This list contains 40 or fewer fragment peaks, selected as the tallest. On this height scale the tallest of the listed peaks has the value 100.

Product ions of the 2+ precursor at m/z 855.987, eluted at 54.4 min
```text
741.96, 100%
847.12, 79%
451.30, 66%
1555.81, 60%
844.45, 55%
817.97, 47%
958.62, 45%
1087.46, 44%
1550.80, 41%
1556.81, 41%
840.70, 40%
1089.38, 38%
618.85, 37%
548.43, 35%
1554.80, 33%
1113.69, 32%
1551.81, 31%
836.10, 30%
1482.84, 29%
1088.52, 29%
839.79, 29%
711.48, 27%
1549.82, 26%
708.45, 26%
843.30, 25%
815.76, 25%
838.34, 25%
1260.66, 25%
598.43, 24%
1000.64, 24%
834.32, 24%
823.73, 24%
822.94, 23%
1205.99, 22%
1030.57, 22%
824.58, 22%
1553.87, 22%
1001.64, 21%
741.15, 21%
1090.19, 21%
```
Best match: [TMTpro]-GFAQYELFK[TMTpro]
Assignment confidence: 0.99
PTMs: a TMTpro tag on the N-terminus and a TMTpro tag on K9 | Bonds covered: 5 of 8 | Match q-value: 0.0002 | Protein match: Protein zwilch homolog (ZWILCH, Q9H900) | Residues: 202-210 | Protein's organism: Homo sapiens | Order not shown by the fragments: G1-Q4
Peak labels: y1 at 451.30, y2 at 598.43, b4 at 708.45, y3 at 711.48, y4 at 840.70, precursor-H2O++ at 847.12, b6 at 1000.64, b7 at 1113.69, b8 at 1260.66

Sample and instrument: Taxon: Homo sapiens. Experimental condition: strain: HEK293T; material: cultured cells; extract: AHA-labelled newly synthesized proteins, streptavidin enrichment. Peptides were produced with trypsin as the protease. Recorded with CID fragmentation (instrument: Orbitrap Fusion Lumos). Fragment tolerance: 0.5 m/z.